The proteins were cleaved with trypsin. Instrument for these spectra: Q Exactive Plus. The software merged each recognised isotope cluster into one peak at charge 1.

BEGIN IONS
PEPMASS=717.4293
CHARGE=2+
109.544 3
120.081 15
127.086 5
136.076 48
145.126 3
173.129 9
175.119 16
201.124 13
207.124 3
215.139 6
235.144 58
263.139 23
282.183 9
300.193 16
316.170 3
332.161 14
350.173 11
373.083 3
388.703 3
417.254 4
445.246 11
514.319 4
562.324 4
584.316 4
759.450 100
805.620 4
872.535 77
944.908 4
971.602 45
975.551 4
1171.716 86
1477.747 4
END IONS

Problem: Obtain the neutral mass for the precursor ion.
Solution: The neutral mass is 1432.844 Da, from (m/z − 1.00728) × 2.

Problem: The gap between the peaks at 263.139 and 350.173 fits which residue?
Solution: Gap: 87.034 | Match: serine (S) | Residue mass: 87.032

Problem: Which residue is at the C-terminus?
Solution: Arginine [R].

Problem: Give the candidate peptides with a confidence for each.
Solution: YVSLVLPNFLLR
Reliability: 0.99

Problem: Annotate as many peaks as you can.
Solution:
759.450 → y(6)
1171.716 → y(10)
872.535 → y(7)
235.144 → a(2)
136.076 → immonium Y
971.602 → y(8)
263.139 → b(2)
300.193 → VSL internal
175.119 → y(1)
120.081 → immonium F
332.161 → b(3)-H2O
201.124 → SL internal
445.246 → b(4)-H2O
350.173 → b(3)
282.183 → VSL-H2O internal
173.129 → SL-CO internal
562.324 → b(5)